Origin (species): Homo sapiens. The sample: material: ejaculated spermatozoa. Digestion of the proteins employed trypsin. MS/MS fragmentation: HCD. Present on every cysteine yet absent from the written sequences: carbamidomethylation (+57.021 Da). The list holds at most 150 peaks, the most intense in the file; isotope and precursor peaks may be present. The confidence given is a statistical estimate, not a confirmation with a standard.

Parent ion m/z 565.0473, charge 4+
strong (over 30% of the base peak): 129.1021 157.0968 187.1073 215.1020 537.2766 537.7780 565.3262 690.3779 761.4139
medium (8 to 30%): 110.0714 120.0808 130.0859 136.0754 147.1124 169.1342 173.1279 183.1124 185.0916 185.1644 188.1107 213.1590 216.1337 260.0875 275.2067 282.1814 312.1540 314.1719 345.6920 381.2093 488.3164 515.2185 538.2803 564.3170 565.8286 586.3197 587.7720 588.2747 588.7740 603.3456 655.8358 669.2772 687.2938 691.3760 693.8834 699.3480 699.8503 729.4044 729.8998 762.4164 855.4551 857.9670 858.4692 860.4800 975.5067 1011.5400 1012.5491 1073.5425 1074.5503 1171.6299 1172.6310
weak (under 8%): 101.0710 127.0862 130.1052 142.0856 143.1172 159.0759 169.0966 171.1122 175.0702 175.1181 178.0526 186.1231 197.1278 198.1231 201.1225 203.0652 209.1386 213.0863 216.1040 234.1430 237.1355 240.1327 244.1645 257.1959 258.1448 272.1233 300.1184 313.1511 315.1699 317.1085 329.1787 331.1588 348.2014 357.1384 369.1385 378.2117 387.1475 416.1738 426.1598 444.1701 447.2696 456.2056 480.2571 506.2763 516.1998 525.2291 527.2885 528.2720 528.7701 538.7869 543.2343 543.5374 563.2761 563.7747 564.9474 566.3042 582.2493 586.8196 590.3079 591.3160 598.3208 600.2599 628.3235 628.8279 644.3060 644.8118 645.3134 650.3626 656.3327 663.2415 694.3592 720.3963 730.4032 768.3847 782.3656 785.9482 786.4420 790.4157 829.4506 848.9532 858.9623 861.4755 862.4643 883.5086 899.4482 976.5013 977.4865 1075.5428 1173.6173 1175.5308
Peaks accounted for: 147.11 [y1] | 275.21 [y2] | 488.32 [y4] | 603.35 [y5] | 690.38 [y6] | 345.69 [y6²⁺] | 761.41 [y7] | 381.21 [y7²⁺] | 860.48 [y8] | 975.51 [y9] | 1171.63 [y11] | 586.32 [y11²⁺] | 650.36 [y12²⁺] | 693.88 [y13²⁺] | 729.40 [y14²⁺] | 785.95 [y15²⁺] | 829.45 [y16²⁺] | 857.97 [y17²⁺] | 185.09 [b2] | 272.12 [b3] | 387.15 [b4] | 444.17 [b5] | 543.23 [b6] | 600.26 [b7] | 687.29 [b8] | 699.35 [b15²⁺] | 129.10 [y1-H2O] | 130.09 [y1-NH3] | 257.20 [y2-H2O] | 720.40 [y14-H2O²⁺] | 848.95 [y17-H2O²⁺] | 369.14 [b4-H2O] | 426.16 [b5-H2O] | 525.23 [b6-H2O] | 582.25 [b7-H2O] | 669.28 [b8-H2O] | 782.37 [b9-H2O] | 157.10 [a2] | 416.17 [a5] | 240.13 [int(GSL-H2O)] | 258.14 [int(GSL)] | 260.09 [int(SN[+0.9840]G)] | 300.12 [int(PSN[+0.9840])] | 312.15 [int(PVD)] | 314.17 [int(VDV)] | 317.11 [int(SDN)] | 329.18 [int(GSLA)] | 357.14 [int(PSN[+0.9840]G)] | 456.21 [int(PSN[+0.9840]GV)] | 130.11 [y1-H2O+i] | 586.82 [y11²⁺+i] | 691.38 [y6+i] | 699.85 [b15²⁺+i] | 729.90 [y14²⁺+i] | 730.40 [y14²⁺+2i] | 762.42 [y7+i] | 858.47 [y17²⁺+i] | 861.48 [y8+i] | 976.50 [y9+i] | 1172.63 [y11+i]
Proposed peptide: SPSN[+0.9840]GVGSLASKPVDVASDNVKK (confident, 99%)
Modified residues: deamidation on N4
Calculated mass: 2256.1598 Da
Precursor error: +0.2 ppm
From protein: Trimeric intracellular cation channel type B (TMEM38B, Q9NVV0)
Residues: 262-284
Taxon: Homo sapiens
Neutral mass: 2256.160 Da
Order not shown by the fragments: S1-P2, P13-V14, N20-V21